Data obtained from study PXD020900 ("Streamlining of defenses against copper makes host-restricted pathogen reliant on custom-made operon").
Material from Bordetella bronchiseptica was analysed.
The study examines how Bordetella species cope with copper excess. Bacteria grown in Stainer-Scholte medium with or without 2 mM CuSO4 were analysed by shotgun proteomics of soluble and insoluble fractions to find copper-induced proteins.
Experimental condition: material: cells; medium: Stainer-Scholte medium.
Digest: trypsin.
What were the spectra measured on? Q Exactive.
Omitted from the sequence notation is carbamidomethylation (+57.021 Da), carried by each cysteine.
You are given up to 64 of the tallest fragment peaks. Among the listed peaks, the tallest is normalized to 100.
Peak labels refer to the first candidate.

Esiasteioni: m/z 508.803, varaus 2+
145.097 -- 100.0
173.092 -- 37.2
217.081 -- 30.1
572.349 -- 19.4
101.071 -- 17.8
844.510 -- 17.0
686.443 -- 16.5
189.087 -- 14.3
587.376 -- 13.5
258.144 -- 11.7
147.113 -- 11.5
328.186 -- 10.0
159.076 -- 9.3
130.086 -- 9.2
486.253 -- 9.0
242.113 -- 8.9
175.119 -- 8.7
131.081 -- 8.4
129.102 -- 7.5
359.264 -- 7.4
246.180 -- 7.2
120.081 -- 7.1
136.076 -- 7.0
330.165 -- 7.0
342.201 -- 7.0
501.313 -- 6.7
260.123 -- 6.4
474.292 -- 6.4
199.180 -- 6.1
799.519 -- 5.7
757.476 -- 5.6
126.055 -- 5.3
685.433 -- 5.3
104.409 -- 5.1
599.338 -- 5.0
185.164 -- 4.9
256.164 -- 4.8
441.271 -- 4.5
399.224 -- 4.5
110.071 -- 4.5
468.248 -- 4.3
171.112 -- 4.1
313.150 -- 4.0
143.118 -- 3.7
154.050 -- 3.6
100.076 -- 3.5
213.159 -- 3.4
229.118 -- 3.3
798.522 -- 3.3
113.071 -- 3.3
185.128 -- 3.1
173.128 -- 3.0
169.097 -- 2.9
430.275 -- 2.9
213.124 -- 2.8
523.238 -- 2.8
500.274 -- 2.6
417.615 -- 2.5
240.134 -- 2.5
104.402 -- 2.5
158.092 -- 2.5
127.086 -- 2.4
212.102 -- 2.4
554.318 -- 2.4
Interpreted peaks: 145.097 -> a2 | 173.092 -> b2 | 844.510 -> y8 | 686.443 -> y6 | 587.376 -> y5 | 258.144 -> int. SAV | 147.113 -> y1 | 328.186 -> int. VLD | 159.076 -> int. AS | 130.086 -> y1-NH3 | 242.113 -> b3-H2O | 131.081 -> int. AS-CO | 129.102 -> y1-H2O | 359.264 -> y3 | 246.180 -> y2 | 342.201 -> int. LDL | 260.123 -> b3 | 474.292 -> y4 | 757.476 -> y7 | 185.164 -> int. VL-CO | 441.271 -> int. VLDL | 399.224 -> int. AVLD | 171.112 -> int. AV | 313.150 -> b4-H2O | 143.118 -> int. AV-CO | 213.159 -> int. VL | 229.118 -> int. LD | 240.134 -> int. SAV-H2O
Likeliest peptide: TASAVLDLVK (very strong, 99%)
Modified residues: none
Molecular formula: C45H81N11O15
Intensity explained: 60%
Bonds covered: 8 of 9
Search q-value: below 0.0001
Protein: Succinyl-diaminopimelate desuccinylase (dapE, Q7WKC6)
Position in protein: 2-11
Species: Bordetella bronchiseptica
Neutral mass: 1015.591 Da